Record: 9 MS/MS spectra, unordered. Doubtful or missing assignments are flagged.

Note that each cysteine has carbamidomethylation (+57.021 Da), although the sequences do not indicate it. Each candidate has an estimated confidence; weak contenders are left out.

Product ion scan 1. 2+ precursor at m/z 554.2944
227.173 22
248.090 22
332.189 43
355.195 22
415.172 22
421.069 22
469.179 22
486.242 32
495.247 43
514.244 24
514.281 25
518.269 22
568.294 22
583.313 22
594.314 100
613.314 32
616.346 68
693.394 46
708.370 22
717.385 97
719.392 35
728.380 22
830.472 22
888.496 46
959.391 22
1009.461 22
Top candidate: unidentified

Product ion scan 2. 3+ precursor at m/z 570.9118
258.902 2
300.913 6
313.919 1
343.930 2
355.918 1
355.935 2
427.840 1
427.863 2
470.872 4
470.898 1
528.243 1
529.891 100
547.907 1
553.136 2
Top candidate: no reliable match

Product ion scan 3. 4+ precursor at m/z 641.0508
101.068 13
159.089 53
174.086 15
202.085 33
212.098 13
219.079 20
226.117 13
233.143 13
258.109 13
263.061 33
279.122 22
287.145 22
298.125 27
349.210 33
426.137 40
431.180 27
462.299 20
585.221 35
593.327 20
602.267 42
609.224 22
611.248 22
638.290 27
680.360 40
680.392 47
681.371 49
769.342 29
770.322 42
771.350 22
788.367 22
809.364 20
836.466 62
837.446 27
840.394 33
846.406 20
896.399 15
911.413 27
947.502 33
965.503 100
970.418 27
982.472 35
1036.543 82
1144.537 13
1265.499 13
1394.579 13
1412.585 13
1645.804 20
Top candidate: NSQTGNWQAYDM(ox)IAEGVSMITTK
Match probability: 0.90
Close rivals: none found
Monoisotopic mass: 2560.1574 Da
Protein: Intermembrane phospholipid transport system binding protein MlaC (mlaC, P0ADV7)
Fragment annotation:
101.068 13 unknown
159.089 53 imm W
174.086 15 a2
202.085 33 b2
212.098 13 unknown
219.079 20 unknown
226.117 13 unknown
233.143 13 unknown
258.109 13 internal AEG
263.061 33 unknown
279.122 22 unknown
287.145 22 unknown
298.125 27 unknown
349.210 33 y3
426.137 40 internal YDM(ox)
431.180 27 unknown
462.299 20 y4
585.221 35 b6-NH3
593.327 20 y5
602.267 42 b6
609.224 22 unknown
611.248 22 unknown
638.290 27 unknown
680.360 40 y6
680.392 47 unknown
681.371 49 unknown
769.342 29 unknown
770.322 42 b7-H2O
771.350 22 unknown
788.367 22 unknown
809.364 20 unknown
836.466 62 y8
837.446 27 unknown
840.394 33 unknown
846.406 20 unknown
896.399 15 unknown
911.413 27 unknown
947.502 33 y9-H2O
965.503 100 y9
970.418 27 b9-NH3
982.472 35 unknown
1036.543 82 y10
1144.537 13 unknown
1265.499 13 b11
1394.579 13 b12-H2O
1412.585 13 b12
1645.804 20 y15

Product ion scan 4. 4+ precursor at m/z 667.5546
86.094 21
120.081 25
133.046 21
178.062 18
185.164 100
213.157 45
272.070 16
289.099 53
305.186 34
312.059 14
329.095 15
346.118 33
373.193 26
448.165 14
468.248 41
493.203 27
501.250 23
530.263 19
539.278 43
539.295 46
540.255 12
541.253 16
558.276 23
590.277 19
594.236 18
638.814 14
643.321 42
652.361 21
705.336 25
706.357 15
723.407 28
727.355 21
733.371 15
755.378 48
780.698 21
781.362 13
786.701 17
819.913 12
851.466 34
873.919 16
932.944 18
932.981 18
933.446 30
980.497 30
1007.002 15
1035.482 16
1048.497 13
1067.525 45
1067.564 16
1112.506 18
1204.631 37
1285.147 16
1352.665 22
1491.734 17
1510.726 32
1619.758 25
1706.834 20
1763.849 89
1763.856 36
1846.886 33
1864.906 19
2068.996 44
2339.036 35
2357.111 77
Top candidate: VICQGFTGS(ph)QGTFHSEQAIAYGTK
Match probability: 0.80
Close rivals: VICQGFT(ph)GSQGTFHSEQAIAYGTK, 0.15
The fragments leave the site open.
Protein: Succinate--CoA ligase [ADP-forming] subunit alpha (sucD, P0AGF1)
Fragment annotation under the best match:
86.094 21 imm L/I
120.081 25 imm F
133.046 21 unknown
178.062 18 unknown
185.164 100 a2
213.157 45 b2
272.070 16 unknown
289.099 53 internal CQ
305.186 34 y3
312.059 14 unknown
329.095 15 unknown
346.118 33 internal CQG
373.193 26 b3
448.165 14 unknown
468.248 41 y4
493.203 27 unknown
501.250 23 b4
530.263 19 unknown
539.278 43 y5
539.295 46 unknown
540.255 12 b5-H2O
541.253 16 b5-NH3
558.276 23 b5
590.277 19 unknown
594.236 18 unknown
638.814 14 unknown
643.321 42 unknown
652.361 21 y6
705.336 25 b6
706.357 15 unknown
723.407 28 y7
727.355 21 unknown
733.371 15 unknown
755.378 48 y14 2+
780.698 21 unknown
781.362 13 unknown
786.701 17 unknown
819.913 12 unknown
851.466 34 y8
873.919 16 unknown
932.944 18 y18-H3PO4 2+
932.981 18 unknown
933.446 30 y18-H3PO4 2+ 13C
980.497 30 y9
1007.002 15 unknown
1035.482 16 unknown
1048.497 13 unknown
1067.525 45 y10
1067.564 16 unknown
1112.506 18 unknown
1204.631 37 unknown
1285.147 16 unknown
1352.665 22 unknown
1491.734 17 y14-H2O
1510.726 32 unknown
1619.758 25 y15-H2O
1706.834 20 y16-H3PO4
1763.849 89 y17-H3PO4
1763.856 36 unknown
1846.886 33 unknown
1864.906 19 y18-H3PO4
2068.996 44 y20-H3PO4
2339.036 35 unknown
2357.111 77 unknown

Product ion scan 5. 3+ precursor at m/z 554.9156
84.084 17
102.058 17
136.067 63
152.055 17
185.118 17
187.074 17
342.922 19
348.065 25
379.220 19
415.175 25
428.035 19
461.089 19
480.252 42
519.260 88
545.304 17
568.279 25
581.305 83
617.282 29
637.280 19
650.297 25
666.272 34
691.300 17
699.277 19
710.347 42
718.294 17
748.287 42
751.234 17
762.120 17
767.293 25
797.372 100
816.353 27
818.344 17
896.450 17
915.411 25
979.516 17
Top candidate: DAQS(ph)ALTVSETTFGR
Match probability: 0.95
Close rivals: none found
Monoisotopic mass: 1661.7298 Da
Protein: Large ribosomal subunit protein uL4 (rplD, P60725)
Fragment annotation:
84.084 17 unknown
102.058 17 unknown
136.067 63 unknown
152.055 17 unknown
185.118 17 unknown
187.074 17 b2
342.922 19 unknown
348.065 25 unknown
379.220 19 unknown
415.175 25 unknown
428.035 19 unknown
461.089 19 unknown
480.252 42 y4
519.260 88 unknown
545.304 17 unknown
568.279 25 b6-H3PO4
581.305 83 y5
617.282 29 unknown
637.280 19 unknown
650.297 25 unknown
666.272 34 unknown
691.300 17 unknown
699.277 19 unknown
710.347 42 y6
718.294 17 unknown
748.287 42 unknown
751.234 17 unknown
762.120 17 unknown
767.293 25 b7
797.372 100 y7
816.353 27 unknown
818.344 17 unknown
896.450 17 y8
915.411 25 unknown
979.516 17 unknown

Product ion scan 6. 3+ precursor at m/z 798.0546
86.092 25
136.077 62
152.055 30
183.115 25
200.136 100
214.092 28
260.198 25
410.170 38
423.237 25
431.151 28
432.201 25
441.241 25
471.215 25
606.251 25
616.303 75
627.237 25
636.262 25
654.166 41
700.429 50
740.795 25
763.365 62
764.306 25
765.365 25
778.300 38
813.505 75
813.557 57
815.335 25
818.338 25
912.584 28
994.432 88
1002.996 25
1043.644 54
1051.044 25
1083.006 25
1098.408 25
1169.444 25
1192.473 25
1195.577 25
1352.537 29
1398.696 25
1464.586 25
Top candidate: NICMVYAHNDDM(ox)VIGAIQAIK
Match probability: 0.55
Close rivals: NICM(ox)VYAHNDDMVIGAIQAIK, 0.35
The fragments leave the site open.
Protein: Galactofuranose-binding protein YtfQ (ytfQ, P39325)
Fragment annotation under the best match:
86.092 25 unknown
136.077 62 imm Y
152.055 30 unknown
183.115 25 unknown
200.136 100 a2
214.092 28 unknown
260.198 25 y2
410.170 38 unknown
423.237 25 unknown
431.151 28 unknown
432.201 25 unknown
441.241 25 unknown
471.215 25 unknown
606.251 25 unknown
616.303 75 unknown
627.237 25 unknown
636.262 25 unknown
654.166 41 unknown
700.429 50 y7
740.795 25 b12 2+
763.365 62 unknown
764.306 25 b6-NH3
765.365 25 unknown
778.300 38 unknown
813.505 75 y8
813.557 57 unknown
815.335 25 unknown
818.338 25 unknown
912.584 28 y9
994.432 88 unknown
1002.996 25 y18 2+
1043.644 54 unknown
1051.044 25 unknown
1083.006 25 y19 2+
1098.408 25 unknown
1169.444 25 unknown
1192.473 25 unknown
1195.577 25 unknown
1352.537 29 unknown
1398.696 25 unknown
1464.586 25 unknown

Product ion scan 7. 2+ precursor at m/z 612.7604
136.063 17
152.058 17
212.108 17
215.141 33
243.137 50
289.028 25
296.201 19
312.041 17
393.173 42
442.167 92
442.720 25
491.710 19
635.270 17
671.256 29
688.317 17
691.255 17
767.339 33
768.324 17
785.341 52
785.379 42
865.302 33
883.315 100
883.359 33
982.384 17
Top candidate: no peptide assigned

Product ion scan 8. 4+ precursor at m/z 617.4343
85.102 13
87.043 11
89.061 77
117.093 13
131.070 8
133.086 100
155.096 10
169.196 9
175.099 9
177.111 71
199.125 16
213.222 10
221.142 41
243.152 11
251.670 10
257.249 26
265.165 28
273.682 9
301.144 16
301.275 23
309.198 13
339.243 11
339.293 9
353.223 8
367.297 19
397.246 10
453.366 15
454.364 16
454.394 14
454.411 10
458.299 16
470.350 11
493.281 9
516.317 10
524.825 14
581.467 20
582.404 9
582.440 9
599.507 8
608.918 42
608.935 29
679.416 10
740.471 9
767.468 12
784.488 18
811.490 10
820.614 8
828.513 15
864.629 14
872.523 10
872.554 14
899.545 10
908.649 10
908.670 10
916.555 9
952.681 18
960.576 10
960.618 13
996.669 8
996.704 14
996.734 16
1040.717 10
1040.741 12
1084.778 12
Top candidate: no confident match

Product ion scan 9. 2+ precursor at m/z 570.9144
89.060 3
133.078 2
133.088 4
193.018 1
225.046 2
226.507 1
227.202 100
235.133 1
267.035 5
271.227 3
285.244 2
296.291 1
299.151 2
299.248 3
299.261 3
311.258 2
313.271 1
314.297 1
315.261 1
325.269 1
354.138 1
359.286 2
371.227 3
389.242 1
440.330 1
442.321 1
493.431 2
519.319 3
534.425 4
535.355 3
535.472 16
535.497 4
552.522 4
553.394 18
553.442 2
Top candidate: no reliable match

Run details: In terms of species, the sample is from Escherichia coli. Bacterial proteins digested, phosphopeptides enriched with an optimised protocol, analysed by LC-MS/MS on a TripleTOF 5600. The proteins had been digested by trypsin. The instrument used was TripleTOF 5600.